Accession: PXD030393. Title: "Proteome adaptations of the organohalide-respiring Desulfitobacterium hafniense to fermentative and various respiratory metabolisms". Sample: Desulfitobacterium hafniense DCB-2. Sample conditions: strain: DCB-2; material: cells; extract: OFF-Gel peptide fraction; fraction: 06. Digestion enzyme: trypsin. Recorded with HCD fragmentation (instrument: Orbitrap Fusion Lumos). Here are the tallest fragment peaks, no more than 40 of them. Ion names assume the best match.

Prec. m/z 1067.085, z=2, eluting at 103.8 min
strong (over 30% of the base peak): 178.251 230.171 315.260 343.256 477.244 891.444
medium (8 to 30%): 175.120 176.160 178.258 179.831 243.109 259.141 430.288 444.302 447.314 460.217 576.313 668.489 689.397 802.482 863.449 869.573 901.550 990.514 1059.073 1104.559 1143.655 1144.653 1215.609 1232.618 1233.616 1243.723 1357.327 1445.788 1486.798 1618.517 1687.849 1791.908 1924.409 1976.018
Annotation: y1 +R 175.120, y5 477.244, y6 +V 576.313, y7 +L 689.397, y8 +I 802.482, y9 +V 901.550, y11 +NQ 1143.655, b1 +(tmt)-L 343.256, b2 +S 430.288, b5 +W(diox)NE 891.444, b6 +V 990.514, b7 +N 1104.559, b8 +Q 1232.618, y2-NH3 259.141, y5-NH3 460.217, a1 315.260, a5 863.449, int. NQ 243.109, intact tag 230.171, y11 13C 1144.653, b8 13C 1233.616
Potential peptides:
1. (tmt)-LSW(diox)NEVNQVILVGGSTR - 85%
Modifications: a TMT 6/10/11-plex tag on the N-terminus and dioxidation on W3; Elemental formula: C90[13C]4H154N25[15N]O30; Share of listed intensity explained: 60%; Bonds covered: 11 of 16; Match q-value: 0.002; From protein: Chaperone protein DnaK (dnaK, B8FUN4); Position in protein: 300-316; Species: Desulfitobacterium hafniense; Observed mass: 2132.155 Da